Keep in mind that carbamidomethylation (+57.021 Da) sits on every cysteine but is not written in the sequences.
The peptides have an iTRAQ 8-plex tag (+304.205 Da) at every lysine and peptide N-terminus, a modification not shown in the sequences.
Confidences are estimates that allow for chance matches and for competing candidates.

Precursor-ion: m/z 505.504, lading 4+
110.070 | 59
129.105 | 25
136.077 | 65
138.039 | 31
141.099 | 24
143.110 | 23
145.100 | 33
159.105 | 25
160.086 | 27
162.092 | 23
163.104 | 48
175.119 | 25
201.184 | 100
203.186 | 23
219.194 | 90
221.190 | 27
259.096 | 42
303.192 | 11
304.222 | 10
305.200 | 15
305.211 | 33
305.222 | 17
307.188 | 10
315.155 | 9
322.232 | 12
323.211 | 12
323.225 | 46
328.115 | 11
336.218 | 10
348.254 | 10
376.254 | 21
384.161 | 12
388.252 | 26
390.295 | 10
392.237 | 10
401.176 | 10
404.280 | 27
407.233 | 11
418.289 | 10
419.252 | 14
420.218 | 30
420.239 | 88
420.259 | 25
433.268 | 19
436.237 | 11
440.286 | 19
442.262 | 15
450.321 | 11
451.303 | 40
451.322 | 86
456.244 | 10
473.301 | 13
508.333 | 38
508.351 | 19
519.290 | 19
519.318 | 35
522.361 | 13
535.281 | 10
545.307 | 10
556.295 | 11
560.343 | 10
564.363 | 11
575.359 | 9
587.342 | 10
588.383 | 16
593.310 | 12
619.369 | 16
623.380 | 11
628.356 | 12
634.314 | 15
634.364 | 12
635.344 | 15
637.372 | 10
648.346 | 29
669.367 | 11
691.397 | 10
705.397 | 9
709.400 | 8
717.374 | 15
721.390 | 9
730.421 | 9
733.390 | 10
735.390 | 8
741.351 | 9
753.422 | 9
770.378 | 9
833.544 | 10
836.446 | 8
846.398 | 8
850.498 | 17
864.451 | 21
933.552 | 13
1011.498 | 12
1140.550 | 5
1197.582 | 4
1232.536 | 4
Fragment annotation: y1 +K at 451.322, y2 +G at 508.333, y3 +E at 637.372, b1 +D at 420.239, b2 +V at 519.318, b3 +E at 648.346, b4 +S at 735.390, b5 +E at 864.451, b6 +F at 1011.498, b7 +E at 1140.550, y3-H2O at 619.369, y4-H2O at 733.390, y9-NH3^2 at 634.314, b4-H2O at 717.374, b5-H2O at 846.398, a1 at 392.237, a5 at 836.446, cleaved tag at 305.211
Rank 1: DVESEFEAGNEGK, 99%
PTMs: only the fixed ones
Calculated monoisotopic mass: 2018.0054 Da
Intensity explained: 23%
Bond coverage: 10 of 12
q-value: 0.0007
From protein: ACB domain-containing protein (Ahy_A09g044692, A0A445BKI9)
Organism: Arachis hypogaea
Measured neutral mass: 2017.987 Da
Order taken from the database: A8-N10

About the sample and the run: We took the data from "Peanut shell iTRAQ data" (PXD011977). Material from Arachis hypogaea was analysed. Sample details: run type: fraction series; material: shell; extract: high-pH reversed-phase peptide fraction; itraq channels: mixed treatment conditions. Enzyme used for proteolysis: trypsin. Spectra from TripleTOF 5600.